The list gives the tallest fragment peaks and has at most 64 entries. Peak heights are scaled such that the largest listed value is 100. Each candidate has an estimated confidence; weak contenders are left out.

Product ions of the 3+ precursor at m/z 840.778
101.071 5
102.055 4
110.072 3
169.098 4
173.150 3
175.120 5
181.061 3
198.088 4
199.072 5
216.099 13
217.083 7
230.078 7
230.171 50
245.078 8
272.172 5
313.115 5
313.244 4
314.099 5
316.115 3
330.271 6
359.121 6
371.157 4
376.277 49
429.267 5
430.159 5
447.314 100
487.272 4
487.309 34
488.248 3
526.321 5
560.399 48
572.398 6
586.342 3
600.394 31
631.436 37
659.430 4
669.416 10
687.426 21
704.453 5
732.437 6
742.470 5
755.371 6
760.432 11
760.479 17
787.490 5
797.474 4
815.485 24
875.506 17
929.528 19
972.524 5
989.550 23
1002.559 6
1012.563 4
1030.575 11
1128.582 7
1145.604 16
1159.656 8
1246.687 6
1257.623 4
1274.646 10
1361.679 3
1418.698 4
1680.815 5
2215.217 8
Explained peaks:
101.071,imm Q
102.055,imm E
198.088,int(SQ-H2O)
199.072,int(TD-H2O)
216.099,int(SQ)
217.083,int(TD)
230.078,int(ND)
230.171,whole tag
245.078,int(DE)
316.115,int(DEA)
330.271,a1
359.121,int(NDE)
376.277,y1
430.159,int(NDEA)
447.314,y2
487.309,b2
560.399,y3
572.398,a3
600.394,b3
631.436,y4
659.430,a4
669.416,b4-H2O
687.426,b4
742.470,y5-H2O
760.479,y5
787.490,a5
797.474,b5-H2O
815.485,b5
875.506,y6
929.528,b6
972.524,y7-NH3
989.550,y7
1012.563,b7-H2O
1030.575,b7
1128.582,b8-NH3
1145.604,b8
1159.656,y9
1246.687,y10
1257.623,b9-NH3
1274.646,b9
1361.679,b10
1418.698,b11
Top hit: K(tmt)ELSQNTDESGLNDEAIAK(tmt) (fairly confident, 90%); alternatively (tmt)-KELSQNTDESGLNDEAIAK(tmt) (doubtful, 10%)
PTMs: a TMT 6/10/11-plex tag on K1 and a TMT 6/10/11-plex tag on K19
Molecular formula: C100[13C]8H180N26[15N]2O40
Calculated mass: 2519.3121 Da
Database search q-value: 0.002
Protein match: Replication factor C subunit 1 (RFC1, P35251)
Residues: 187-205
Order not fixed by the main ion series: K1-E2

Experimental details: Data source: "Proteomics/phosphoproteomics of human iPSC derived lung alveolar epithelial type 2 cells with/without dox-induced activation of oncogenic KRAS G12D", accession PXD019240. Biological source: Homo sapiens. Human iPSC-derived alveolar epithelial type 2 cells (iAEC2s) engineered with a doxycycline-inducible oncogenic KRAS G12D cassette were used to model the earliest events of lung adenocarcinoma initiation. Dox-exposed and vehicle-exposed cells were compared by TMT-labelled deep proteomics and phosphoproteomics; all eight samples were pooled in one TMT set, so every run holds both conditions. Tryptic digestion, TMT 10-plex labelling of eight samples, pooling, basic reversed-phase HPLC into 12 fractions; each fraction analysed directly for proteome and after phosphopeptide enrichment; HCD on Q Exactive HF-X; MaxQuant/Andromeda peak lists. Conditions of this sample: strain: iPSC line with NKX2-1 GFP and SFTPC tdTomato reporters; material: iPSC-derived alveolar epithelial type 2 cells; genotype: doxycycline-inducible KRAS G12D in AAVS1; extract: whole proteome; tmt mix: doxycycline vs vehicle. Digestion enzyme: trypsin. The spectra were recorded on Q Exactive HF-X. Charge deconvolution was applied to those fragments whose charge was readable.